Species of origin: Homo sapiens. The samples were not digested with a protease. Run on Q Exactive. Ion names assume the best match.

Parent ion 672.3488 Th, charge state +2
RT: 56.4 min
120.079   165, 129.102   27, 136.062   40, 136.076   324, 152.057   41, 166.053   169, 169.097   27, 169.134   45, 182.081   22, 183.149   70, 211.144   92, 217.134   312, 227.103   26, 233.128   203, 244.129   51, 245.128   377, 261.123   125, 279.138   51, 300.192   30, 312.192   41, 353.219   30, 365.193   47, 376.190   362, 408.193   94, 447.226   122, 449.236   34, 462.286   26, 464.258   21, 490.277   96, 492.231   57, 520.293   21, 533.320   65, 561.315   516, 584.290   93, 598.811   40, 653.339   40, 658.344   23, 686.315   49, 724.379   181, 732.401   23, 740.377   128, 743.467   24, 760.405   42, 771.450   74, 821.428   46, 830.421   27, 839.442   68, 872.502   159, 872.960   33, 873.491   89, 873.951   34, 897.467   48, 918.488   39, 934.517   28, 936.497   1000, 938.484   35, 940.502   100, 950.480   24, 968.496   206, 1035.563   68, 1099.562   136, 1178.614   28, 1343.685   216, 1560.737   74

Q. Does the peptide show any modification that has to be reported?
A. Yes, list oxidation on M12.

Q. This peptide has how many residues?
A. Number of residues: 12.

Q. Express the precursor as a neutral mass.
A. 1342.683 Da [(m/z − 1.00728) × 2].

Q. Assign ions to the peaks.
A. y1 +M(+15.99) at 166.05, y2 +L at 279.14, y3 +P at 376.19, y4 +A at 447.23, y5 +H at 584.29, y7 +GV at 740.38, y8 +V at 839.44, y9 +P at 936.50, y10 +Y at 1099.56, y11++ +P at 598.81, b2 +FP at 245.13, b3 +Y at 408.19, b7 at 760.41, b8 +H at 897.47, b8++ at 449.24, b9 +A at 968.50, y3-CH4SO at 312.19, y9-CH4SO at 872.50, y10-CH4SO at 1035.56, b9-H2O at 950.48, a2 at 217.13, a9 at 940.50, prec at 1343.69, int AP at 169.10, int PL-CO at 183.15, int PL at 211.14, int PY-CO at 233.13, int PY at 261.12, int PVGV at 353.22, int GVHA at 365.19, int PVGVH at 490.28, int PVGVHA at 561.32, imm F at 120.08, imm Y at 136.08

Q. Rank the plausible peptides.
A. FPYPVGVHAPLM(+15.99), 99%

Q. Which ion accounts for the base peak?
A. m/z 936.497 represents y9, namely the last 9 residues (PVGVHAPLM), charge 1+.

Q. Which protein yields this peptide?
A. Protein SCAF11 (SCAF11, Q99590), residues 1229 to 1240.

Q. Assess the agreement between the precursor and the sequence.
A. By calculation the m/z is 672.3445, which means an error of +6.4 ppm.

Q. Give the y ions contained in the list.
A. y1, y2, y3, y4, y5, y7, y8, y9, y10 and y11.